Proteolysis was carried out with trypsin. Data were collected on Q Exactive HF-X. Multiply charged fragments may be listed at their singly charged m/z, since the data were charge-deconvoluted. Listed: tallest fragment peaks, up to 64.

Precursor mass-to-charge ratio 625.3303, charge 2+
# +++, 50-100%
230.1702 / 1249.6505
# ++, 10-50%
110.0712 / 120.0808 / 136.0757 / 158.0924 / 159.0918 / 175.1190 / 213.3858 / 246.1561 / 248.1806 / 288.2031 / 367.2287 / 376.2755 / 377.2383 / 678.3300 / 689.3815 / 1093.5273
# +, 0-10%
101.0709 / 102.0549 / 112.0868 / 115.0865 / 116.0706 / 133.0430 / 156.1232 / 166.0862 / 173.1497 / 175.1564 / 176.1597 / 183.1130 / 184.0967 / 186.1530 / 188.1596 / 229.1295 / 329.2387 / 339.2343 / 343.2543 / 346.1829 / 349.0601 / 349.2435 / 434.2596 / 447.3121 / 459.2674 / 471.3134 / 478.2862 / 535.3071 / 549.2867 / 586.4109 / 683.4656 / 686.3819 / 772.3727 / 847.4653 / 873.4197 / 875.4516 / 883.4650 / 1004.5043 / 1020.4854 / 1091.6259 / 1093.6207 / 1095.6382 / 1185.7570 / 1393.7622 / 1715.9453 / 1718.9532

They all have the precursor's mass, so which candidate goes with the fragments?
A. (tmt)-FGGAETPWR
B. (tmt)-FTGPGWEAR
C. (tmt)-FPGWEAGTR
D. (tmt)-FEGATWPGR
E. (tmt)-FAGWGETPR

B = (tmt)-FTGPGWEAR. How many b and y ions match? 4 for A, 9 for B, 3 for C, 3 for D and 3 for E.

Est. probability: 99%
Ion assignments: 175.12 is y1; 246.16 is y2; 772.37 is y7; 873.42 is y8; 377.24 is b1; 478.29 is b2; 535.31 is b3; 689.38 is b5; 1004.50 is b7; 158.09 is y1-NH3; 229.13 is y2-NH3; 349.24 is a1; 1249.65 is parent; 102.05 is Imm-E; 112.09 is Imm-R-NH3; 120.08 is Imm-F; 159.09 is Imm-W; 230.17 is whole tag